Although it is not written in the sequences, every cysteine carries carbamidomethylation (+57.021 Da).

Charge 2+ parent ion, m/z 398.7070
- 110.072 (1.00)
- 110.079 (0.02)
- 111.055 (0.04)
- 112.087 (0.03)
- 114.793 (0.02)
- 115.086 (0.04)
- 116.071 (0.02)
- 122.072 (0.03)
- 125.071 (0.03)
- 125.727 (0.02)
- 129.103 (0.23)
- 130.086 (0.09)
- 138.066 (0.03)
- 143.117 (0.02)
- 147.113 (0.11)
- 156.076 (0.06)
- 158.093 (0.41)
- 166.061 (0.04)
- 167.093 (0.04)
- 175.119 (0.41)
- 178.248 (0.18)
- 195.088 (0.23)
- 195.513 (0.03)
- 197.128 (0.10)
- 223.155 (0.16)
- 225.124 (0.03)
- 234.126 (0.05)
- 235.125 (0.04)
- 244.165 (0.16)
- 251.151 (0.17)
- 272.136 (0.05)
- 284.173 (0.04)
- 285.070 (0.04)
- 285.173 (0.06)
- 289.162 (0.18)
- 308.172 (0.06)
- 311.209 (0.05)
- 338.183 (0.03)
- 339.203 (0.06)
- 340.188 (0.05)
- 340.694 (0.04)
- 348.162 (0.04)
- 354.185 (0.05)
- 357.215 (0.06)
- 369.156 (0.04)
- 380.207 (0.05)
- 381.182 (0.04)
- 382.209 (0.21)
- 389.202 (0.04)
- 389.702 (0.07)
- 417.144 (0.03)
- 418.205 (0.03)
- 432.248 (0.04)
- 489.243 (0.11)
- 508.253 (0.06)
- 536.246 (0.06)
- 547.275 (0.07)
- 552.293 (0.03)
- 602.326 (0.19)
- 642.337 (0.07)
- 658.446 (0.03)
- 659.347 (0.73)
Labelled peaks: y1+ +R = 175.12 | y2+ +N = 289.16 | y3+ +E = 418.21 | y4+ +A = 489.24 | y5+ +L = 602.33 | y6+ +G = 659.35 | b2+ +HG = 195.09 | b3+ +L = 308.17 | b5+ +AE = 508.25 | y1-NH3+ = 158.09 | y2-NH3+ = 272.14 | a2+ = 167.09 | parent-H2O++ = 389.70 | imm(H) = 110.07 | imm(R-NH3) = 112.09
First choice: HGLAENR
Conf.: confident
Close rivals: none in contention
Modifications: none; Formula: C32H53N13O11; Monoisotopic mass: 795.3987 Da; Precursor error: +0.9 ppm; Intensity explained: 55%; Bonds covered: 6 of 6; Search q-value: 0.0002; Precursor neutral mass: 795.399 Da; Order not shown by the fragments: none

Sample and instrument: Organism of origin: Moorella thermoacetica ATCC 39073. Cleaved with trypsin. Precursors were fragmented using HCD; instrument: Orbitrap Fusion Lumos.